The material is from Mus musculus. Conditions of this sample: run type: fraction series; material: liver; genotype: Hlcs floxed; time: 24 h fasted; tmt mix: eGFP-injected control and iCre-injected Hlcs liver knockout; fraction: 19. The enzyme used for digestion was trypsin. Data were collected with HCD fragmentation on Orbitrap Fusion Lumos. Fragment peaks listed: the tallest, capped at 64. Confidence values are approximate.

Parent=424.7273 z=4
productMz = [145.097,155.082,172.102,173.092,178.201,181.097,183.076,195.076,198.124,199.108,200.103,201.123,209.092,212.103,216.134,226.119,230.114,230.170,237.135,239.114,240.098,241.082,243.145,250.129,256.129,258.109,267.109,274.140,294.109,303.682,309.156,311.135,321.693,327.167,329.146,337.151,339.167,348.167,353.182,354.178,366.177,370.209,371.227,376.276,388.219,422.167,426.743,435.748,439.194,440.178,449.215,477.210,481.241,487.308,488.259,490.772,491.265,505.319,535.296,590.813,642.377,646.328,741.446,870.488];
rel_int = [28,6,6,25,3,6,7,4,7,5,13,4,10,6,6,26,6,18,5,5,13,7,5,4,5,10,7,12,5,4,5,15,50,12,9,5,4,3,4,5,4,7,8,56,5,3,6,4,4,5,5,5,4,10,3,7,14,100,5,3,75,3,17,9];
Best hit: TATPQQAQEVHEK(+229.16)
Confidence: 0.99
Modified residues: a TMT 6/10/11-plex tag on K13; Molecular formula: C69[13C]4H119N20[15N]O25; Calculated monoisotopic mass: 1694.8791 Da; Mass error: +0.6 ppm; Backbone bonds with an ion: 8 of 12; Protein: Triosephosphate isomerase (Tpi1, P17751); Position in protein: 176-188; Protein's organism: Mus musculus; Measured neutral mass: 1694.880 Da; Stretches of unproven order: T1-A2, P4-Q6, A7-Q8
Ion assignments: 376.276 (y1 +K(+229.16)) | 505.319 (y2 +E) | 642.377 (y3 +H) | 321.693 (y3²⁺) | 741.446 (y4 +V) | 371.227 (y4²⁺) | 870.488 (y5 +E) | 435.748 (y5²⁺) | 535.296 (y7²⁺ +AQ) | 173.092 (b2 +TA) | 274.140 (b3 +T) | 487.308 (y2-H2O) | 426.743 (y5-H2O²⁺) | 490.772 (y6-H2O²⁺) | 491.265 (y6-NH3²⁺) | 590.813 (y8-NH3²⁺) | 155.082 (b2-H2O) | 256.129 (b3-H2O) | 353.182 (b4-H2O) | 481.241 (b5-H2O) | 145.097 (a2) | 181.097 (int. TP-H2O) | 198.124 (int. PQ-CO) | 199.108 (int. TP) | 200.103 (int. QA) | 226.119 (int. PQ) | 230.114 (int. QE-CO) | 237.135 (int. VH) | 239.114 (int. HE-CO) | 240.098 (int. QE-H2O) | 258.109 (int. QE) | 267.109 (int. HE) | 309.156 (int. TPQ-H2O) | 311.135 (int. AQE-H2O) | 327.167 (int. TPQ) | 329.146 (int. AQE) | 348.167 (int. EVH-H2O) | 354.178 (int. PQQ) | 366.177 (int. EVH) | 230.170 (tag ion)